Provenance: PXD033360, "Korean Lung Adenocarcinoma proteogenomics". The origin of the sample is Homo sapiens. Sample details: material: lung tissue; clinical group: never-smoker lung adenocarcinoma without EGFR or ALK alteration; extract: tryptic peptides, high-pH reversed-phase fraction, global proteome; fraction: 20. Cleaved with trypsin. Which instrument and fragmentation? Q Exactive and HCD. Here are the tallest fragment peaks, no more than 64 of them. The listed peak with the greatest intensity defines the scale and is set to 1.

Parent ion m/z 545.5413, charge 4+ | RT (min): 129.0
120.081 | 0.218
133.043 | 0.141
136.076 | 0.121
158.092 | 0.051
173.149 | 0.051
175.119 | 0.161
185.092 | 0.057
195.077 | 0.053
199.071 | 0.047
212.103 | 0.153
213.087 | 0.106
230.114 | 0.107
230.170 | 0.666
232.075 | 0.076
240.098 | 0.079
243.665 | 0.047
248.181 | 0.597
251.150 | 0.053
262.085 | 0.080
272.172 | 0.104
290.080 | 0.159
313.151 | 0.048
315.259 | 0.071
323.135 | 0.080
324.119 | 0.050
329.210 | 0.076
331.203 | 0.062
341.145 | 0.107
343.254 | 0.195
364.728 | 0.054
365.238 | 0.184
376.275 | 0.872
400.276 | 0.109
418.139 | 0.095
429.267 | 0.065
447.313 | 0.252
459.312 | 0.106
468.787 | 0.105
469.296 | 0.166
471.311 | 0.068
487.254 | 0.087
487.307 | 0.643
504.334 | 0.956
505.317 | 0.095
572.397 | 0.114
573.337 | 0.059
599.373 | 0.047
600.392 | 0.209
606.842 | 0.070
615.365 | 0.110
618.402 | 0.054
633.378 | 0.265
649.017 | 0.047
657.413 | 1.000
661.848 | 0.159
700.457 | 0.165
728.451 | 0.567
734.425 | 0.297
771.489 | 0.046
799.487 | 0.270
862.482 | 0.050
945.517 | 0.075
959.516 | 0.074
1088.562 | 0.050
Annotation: 376.275: y(1), 447.313: y(2), 504.334: y(3), 633.378: y(4), 734.425: y(5), 862.482: y(6), 343.254: b(1), 400.276: b(2), 487.307: b(3), 600.392: b(4), 657.413: b(5), 728.451: b(6), 799.487: b(7), 959.516: b(8), 1088.562: b(9), 615.365: y(4)-H2O, 945.517: y(7)-H2O, 469.296: b(3)-H2O, 315.259: a(1), 459.312: a(3), 572.397: a(4), 700.457: a(6), 771.489: a(7), 212.103: int(QT-H2O), 230.114: int(QT), 232.075: int(AC[Carbamidomethyl]), 262.085: int(C[Carbamidomethyl]E-CO), 290.080: int(C[Carbamidomethyl]E), 418.139: int(C[Carbamidomethyl]EQ), 133.043: Imm-C(cam), 230.170: tag ion
Interpretation: [TMT6plex]-LGSLGAAC[Carbamidomethyl]EQTQTEGAK[TMT6plex] (firm, 99%)
Mods: a TMT 6/10/11-plex tag on the N-terminus, carbamidomethylation on C8 and a TMT 6/10/11-plex tag on K17
Precursor error: +0.2 ppm
Bonds covered: 15 of 16
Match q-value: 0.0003
Protein: Complement component C8 alpha chain (C8A, P07357)
Order taken from the database: Q10-T11